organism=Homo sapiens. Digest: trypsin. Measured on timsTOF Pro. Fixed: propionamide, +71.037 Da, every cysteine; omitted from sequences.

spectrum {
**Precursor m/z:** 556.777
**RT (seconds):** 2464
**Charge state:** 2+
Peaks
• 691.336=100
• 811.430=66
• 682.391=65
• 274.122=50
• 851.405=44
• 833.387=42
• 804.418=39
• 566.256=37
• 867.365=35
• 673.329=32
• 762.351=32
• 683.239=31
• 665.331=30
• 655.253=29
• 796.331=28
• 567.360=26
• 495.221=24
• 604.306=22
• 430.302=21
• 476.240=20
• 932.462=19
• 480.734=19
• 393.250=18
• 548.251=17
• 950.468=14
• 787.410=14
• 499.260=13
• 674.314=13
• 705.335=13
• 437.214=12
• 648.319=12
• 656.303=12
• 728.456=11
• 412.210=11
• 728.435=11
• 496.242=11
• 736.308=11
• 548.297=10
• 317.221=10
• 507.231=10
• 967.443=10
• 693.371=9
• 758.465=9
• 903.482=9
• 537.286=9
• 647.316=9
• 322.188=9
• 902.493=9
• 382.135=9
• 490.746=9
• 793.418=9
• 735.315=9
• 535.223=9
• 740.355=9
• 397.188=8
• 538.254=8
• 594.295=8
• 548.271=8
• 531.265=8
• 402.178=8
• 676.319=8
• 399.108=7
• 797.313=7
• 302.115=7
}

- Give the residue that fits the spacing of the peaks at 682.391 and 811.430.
  A residue mass of 129.043, that of glutamate (E), matches the observed gap of 129.039.

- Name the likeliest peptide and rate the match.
  DWEDHLAVK
Estimated confidence: confident

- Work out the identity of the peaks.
  274.122 a2, 302.115 b2, 317.221 y3, 322.188 int HLA, 382.135 int EDH, 430.302 y4, 437.214 int DHLA, 490.746 y8-NH3(2+), 495.221 int EDHL, 499.260 y8(2+), 548.251 parent-NH3(2+), 567.360 y5, 655.253 a5, 682.391 y6, 683.239 b5, 793.418 y7-H2O, 796.331 b6, 811.430 y7, 867.365 b7

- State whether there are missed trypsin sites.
  No.

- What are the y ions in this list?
  y3, y4, y5, y6, y7 and y8.

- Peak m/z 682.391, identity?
  m/z 682.391 is assigned as y6, that is, the last 6 residues (DHLAVK), charge 1+.

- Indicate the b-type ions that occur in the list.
  b2, b5, b6 and b7.